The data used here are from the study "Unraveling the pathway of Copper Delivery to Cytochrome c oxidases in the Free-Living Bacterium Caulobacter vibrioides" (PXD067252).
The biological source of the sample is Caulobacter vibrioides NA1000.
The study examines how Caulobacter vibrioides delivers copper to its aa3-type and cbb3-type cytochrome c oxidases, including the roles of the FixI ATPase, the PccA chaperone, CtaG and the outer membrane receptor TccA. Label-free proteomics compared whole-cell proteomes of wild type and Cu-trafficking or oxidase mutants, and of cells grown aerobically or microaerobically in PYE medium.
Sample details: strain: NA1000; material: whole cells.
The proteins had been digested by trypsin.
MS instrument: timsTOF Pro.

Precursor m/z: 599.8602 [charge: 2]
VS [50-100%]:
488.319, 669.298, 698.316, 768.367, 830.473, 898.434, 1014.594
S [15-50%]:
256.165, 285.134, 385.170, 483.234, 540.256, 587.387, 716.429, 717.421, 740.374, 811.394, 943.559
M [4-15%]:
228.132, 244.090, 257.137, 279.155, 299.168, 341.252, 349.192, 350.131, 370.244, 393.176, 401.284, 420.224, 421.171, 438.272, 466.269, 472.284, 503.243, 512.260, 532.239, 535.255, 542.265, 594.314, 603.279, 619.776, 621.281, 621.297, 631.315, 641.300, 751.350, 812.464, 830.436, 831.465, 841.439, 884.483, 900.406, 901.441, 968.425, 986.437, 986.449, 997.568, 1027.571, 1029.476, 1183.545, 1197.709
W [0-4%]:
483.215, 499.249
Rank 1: ALAINEVSLLR
Estimated confidence: 0.99
Could also be: none
Formula: C53H95N15O16; Calculated monoisotopic mass: 1197.7081 Da; Precursor mass error: -1.9 ppm; Matched intensity: 35%; Bonds covered: 7 of 10; From protein: NAD kinase (nadK, P58056); Residues the ladder does not order: A1-L2, L9-R11
Assignments:
mz,ion
256.165,b3
401.284,y3
466.269,b5-NH3
472.284,y8++
488.319,y4
587.387,y5
716.429,y6
812.464,y7-H2O
830.473,y7
943.559,y8
997.568,y9-NH3
1014.594,y9
Probably mixed in: HFPTGEVMSIYDAAMK, 3+, precursor 599.61. Ions: b2 285.134, y3 349.192, y4 420.224, b4 483.234, y5 535.255, b5 540.256, b6 669.298, y6 698.316, b7 768.367, y8 898.434, b9 986.437, y9 1029.476